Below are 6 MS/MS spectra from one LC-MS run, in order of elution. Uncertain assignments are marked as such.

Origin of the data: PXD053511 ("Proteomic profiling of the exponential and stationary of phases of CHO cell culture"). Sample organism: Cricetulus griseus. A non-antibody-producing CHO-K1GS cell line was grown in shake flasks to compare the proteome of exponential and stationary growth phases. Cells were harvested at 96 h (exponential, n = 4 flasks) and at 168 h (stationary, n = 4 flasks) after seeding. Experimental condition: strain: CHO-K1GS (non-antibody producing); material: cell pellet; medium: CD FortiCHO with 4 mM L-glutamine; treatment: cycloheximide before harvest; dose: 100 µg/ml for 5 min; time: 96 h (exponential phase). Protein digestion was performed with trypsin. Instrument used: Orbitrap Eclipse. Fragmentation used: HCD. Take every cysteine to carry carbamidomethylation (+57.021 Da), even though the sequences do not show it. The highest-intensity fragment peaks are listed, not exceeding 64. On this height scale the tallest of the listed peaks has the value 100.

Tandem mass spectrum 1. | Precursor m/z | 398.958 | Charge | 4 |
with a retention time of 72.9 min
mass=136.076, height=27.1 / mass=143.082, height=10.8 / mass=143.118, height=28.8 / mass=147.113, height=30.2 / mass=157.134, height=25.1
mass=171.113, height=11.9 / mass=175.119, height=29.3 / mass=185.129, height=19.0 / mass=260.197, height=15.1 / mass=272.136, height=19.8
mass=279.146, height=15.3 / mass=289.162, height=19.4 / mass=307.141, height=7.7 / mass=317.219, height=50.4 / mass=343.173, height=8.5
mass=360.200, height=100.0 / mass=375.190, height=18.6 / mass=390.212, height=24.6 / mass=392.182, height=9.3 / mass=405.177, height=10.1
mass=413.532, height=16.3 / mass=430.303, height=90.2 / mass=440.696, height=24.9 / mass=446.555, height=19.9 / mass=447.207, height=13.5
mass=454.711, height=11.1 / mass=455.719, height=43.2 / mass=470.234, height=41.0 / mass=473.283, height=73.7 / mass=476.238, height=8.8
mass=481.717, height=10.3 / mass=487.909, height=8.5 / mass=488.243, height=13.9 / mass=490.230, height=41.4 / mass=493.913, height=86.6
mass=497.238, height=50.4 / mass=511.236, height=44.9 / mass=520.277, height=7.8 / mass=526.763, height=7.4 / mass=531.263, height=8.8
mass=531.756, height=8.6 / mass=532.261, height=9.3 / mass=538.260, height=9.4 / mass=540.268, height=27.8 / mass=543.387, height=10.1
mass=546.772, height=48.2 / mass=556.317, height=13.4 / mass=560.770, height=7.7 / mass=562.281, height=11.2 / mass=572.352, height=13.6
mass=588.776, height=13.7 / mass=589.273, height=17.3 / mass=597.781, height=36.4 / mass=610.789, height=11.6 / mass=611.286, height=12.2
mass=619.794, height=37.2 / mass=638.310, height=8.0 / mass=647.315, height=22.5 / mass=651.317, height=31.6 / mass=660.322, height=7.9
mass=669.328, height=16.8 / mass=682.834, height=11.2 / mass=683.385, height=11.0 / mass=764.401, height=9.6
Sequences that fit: not identified

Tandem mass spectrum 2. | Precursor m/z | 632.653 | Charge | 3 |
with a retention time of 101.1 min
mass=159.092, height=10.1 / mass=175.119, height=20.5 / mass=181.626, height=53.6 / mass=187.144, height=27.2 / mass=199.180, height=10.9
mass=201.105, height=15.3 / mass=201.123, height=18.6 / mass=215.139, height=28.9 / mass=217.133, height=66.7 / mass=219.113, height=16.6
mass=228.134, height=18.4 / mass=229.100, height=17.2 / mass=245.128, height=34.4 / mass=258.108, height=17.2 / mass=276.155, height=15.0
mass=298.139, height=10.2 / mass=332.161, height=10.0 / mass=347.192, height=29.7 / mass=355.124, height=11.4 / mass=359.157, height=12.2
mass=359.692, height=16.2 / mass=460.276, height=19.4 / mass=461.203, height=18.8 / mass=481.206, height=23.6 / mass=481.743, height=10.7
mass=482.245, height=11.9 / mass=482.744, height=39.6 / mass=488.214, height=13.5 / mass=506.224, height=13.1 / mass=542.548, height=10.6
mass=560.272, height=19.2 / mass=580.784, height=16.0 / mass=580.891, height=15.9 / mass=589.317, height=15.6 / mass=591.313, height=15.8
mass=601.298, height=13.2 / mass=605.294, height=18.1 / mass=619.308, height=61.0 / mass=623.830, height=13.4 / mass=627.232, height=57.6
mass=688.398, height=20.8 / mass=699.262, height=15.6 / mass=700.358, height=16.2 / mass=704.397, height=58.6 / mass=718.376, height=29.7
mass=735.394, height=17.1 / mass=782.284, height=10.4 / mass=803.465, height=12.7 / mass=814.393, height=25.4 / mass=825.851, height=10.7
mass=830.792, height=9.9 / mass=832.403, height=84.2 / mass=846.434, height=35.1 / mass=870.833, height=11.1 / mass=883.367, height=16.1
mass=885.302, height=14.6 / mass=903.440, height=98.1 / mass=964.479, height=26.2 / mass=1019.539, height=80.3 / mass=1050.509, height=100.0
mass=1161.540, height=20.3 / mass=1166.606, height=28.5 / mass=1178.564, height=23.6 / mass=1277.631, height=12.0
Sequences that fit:
1. ITGEAFVQFAS[Formyl]QELAEK (likely)
Assignments:
276.155 → y2
347.192 → y3
460.276 → y4
589.317 → y5
832.403 → y7
903.440 → y8
1050.509 → y9
1178.564 → y10
1277.631 → y11
215.139 → b2
619.308 → b6
718.376 → b7
846.434 → b8
814.393 → y7-H2O
580.784 → y10-H2O++
601.298 → b6-H2O
700.358 → b7-H2O
187.144 → a2
591.313 → a6
219.113 → internal AF
228.134 → internal VQ
258.108 → internal QE
359.157 → internal TGEA

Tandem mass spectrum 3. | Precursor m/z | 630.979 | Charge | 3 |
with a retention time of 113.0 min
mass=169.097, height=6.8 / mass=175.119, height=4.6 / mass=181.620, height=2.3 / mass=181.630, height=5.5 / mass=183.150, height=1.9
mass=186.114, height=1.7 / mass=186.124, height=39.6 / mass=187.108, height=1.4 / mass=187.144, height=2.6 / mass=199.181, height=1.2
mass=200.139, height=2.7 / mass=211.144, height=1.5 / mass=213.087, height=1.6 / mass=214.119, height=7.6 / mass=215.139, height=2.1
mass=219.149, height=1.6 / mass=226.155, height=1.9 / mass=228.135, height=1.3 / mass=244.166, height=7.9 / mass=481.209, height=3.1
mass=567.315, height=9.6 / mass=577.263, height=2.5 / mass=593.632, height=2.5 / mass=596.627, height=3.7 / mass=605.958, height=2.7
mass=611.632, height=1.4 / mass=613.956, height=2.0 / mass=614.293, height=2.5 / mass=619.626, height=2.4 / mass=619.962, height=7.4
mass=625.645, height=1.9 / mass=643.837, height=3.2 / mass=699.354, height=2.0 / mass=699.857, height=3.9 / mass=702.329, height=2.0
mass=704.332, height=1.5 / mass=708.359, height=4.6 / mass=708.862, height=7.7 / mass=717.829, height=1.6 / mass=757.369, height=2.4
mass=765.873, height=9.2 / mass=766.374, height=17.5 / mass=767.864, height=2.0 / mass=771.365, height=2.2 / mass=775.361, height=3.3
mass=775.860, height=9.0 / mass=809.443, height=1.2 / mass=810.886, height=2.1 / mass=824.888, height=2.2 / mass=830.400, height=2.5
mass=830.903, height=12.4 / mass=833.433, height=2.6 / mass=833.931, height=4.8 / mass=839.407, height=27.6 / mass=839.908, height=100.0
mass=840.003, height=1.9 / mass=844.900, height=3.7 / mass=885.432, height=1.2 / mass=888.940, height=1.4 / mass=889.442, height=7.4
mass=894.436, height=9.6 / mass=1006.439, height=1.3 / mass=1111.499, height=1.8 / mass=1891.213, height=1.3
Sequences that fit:
1. NVFDEAILAALEPPEPK, carrying a calcium ion in place of two protons (+37.947 Da) at an undetermined site (probable)
Assignments:
244.166 → y2
187.108 → y3++
567.315 → y5
643.837 → y12++
708.359 → y13++
765.873 → y14++
839.407 → y15++
888.940 → y16++
214.119 → b2
226.155 → y2-H2O
699.354 → y13-H2O++
830.400 → y15-H2O++
771.365 → b7-H2O
885.432 → b8-NH3
186.124 → a2
708.862 → y13++ M+1

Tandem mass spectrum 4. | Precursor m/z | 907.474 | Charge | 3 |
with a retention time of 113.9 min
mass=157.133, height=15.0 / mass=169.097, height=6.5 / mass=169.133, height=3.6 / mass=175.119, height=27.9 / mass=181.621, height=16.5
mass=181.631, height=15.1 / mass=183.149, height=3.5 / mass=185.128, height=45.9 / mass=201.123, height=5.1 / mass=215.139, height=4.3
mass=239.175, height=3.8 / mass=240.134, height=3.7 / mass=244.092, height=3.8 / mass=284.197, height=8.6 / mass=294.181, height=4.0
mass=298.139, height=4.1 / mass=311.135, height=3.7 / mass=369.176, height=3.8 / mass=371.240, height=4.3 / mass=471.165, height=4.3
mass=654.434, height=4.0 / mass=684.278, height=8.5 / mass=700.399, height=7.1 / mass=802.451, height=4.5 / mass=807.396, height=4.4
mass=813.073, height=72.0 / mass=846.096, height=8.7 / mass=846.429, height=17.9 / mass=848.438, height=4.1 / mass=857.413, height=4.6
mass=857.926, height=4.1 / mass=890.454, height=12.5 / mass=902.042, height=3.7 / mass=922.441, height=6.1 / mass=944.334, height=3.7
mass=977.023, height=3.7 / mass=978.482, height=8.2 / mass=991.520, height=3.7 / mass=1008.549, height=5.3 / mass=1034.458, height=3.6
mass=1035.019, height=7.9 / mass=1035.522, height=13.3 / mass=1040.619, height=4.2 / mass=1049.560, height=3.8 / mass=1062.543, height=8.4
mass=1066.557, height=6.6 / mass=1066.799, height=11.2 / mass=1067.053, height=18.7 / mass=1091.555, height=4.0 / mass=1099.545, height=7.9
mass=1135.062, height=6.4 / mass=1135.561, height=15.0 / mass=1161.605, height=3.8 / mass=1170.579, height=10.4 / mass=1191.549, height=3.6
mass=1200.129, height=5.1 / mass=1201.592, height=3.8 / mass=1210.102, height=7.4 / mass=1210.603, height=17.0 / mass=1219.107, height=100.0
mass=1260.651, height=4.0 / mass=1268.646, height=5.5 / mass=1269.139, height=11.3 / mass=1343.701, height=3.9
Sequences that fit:
1. ALVPAAELLESGVINQELYQQLQR and a potassium ion in place of a proton (+37.956 Da), position not fixed by the fragments (unlikely)
Assignments:
175.119 → y1
857.413 → y14++
978.482 → y16++
1035.019 → y17++
1099.545 → y18++
1135.062 → y19++
1170.579 → y20++
1219.107 → y21++
813.073 → y21+++
1268.646 → y22++
846.096 → y22+++
185.128 → b2
284.197 → b3
1210.102 → y21-H2O++
1210.603 → y21-NH3++
157.133 → a2
169.097 → internal PA
240.134 → internal PAA
369.176 → internal PAAE
846.429 → y22+++ M+1
1035.522 → y17++ M+1
1135.561 → y19++ M+1
1269.139 → y22++ M+1

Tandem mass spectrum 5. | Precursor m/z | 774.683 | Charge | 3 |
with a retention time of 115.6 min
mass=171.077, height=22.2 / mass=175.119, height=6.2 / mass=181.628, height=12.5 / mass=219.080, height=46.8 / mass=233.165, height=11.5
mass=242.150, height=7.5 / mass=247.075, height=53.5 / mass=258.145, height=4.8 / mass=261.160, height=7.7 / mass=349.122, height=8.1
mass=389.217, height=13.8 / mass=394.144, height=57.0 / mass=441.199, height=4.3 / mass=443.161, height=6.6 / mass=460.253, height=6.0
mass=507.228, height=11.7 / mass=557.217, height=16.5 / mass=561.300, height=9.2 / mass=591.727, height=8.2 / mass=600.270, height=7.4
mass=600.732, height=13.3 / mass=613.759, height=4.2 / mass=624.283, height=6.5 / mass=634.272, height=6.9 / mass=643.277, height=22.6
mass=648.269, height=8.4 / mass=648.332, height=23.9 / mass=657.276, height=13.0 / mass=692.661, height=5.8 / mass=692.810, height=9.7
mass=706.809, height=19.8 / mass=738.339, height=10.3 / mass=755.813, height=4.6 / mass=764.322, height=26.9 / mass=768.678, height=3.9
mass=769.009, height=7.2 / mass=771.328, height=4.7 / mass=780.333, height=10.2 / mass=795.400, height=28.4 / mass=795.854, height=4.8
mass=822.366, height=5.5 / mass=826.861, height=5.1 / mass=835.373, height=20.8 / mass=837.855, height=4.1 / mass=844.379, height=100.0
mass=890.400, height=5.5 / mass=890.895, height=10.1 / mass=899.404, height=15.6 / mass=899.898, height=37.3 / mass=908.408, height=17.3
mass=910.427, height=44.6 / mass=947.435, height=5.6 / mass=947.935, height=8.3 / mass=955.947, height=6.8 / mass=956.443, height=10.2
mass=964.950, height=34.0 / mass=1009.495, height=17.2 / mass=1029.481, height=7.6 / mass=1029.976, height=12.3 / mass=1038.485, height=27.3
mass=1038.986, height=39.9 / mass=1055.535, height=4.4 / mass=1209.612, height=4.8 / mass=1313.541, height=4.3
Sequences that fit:
1. DMFLQPDLDSLVDFSTANQK plus a calcium ion in place of two protons (+37.947 Da), site not determined (probable)
Assignments:
389.217 → y3
460.253 → y4
561.300 → y5
648.332 → y6
795.400 → y7
910.427 → y8
1009.495 → y9
1209.612 → y11
795.854 → y14++
844.379 → y15++
908.408 → y16++
964.950 → y17++
1038.485 → y18++
692.661 → y18+++
247.075 → b2
394.144 → b3
507.228 → b4
1313.541 → b11
258.145 → y2-NH3
835.373 → y15-H2O++
899.404 → y16-H2O++
899.898 → y16-NH3++
955.947 → y17-H2O++
956.443 → y17-NH3++
1029.481 → y18-H2O++
1029.976 → y18-NH3++
219.080 → a2
768.678 → precursor-H2O+++
769.009 → precursor-NH3+++
233.165 → internal FL-CO
242.150 → internal LQ
261.160 → internal FL
1038.986 → y18++ M+1

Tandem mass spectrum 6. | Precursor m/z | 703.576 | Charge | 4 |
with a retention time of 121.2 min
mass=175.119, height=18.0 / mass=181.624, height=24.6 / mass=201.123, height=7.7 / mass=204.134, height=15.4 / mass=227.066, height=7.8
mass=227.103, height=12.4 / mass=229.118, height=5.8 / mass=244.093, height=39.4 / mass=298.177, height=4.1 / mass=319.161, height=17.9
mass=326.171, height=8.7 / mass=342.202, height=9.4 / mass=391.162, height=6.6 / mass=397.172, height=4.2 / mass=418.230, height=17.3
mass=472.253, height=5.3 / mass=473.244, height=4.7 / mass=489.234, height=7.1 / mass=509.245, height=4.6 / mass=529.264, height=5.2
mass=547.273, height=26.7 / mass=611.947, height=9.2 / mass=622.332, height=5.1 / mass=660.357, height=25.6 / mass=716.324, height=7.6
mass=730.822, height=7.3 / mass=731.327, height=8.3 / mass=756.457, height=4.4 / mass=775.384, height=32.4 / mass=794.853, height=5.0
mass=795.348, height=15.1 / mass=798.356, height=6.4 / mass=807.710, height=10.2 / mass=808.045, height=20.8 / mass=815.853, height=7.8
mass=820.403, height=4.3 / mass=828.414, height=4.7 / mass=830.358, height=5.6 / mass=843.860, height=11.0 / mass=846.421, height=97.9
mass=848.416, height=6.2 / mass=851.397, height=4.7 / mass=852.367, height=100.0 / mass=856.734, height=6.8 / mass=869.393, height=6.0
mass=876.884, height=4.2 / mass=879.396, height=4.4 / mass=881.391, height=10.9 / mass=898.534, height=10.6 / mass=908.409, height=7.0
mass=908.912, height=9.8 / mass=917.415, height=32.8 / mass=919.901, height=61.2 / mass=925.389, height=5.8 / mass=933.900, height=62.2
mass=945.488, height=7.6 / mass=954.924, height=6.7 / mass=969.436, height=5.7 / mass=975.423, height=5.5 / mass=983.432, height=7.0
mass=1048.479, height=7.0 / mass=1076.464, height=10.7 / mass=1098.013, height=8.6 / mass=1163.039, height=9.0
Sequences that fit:
1. DQFPEVYVPTVFENYVADIEVDGK with a calcium ion in place of two protons (+37.947 Da) (unlocalised) (probable)
Assignments:
204.134 → y2
319.161 → y3
418.230 → y4
547.273 → y5
660.357 → y6
775.384 → y7
846.421 → y8
945.488 → y9
473.244 → y9++
917.415 → y16++
1048.479 → y18++
1098.013 → y19++
244.093 → b2
391.162 → b3
716.324 → b6
879.396 → b7
529.264 → y5-H2O
828.414 → y8-H2O
908.409 → y16-H2O++
227.066 → b2-NH3
851.397 → a7
201.123 → internal TV
227.103 → internal PE
229.118 → internal EV
298.177 → internal VPT
326.171 → internal PEV
342.202 → internal IEV
489.234 → internal PEVY
908.912 → y16-H2O++ M+1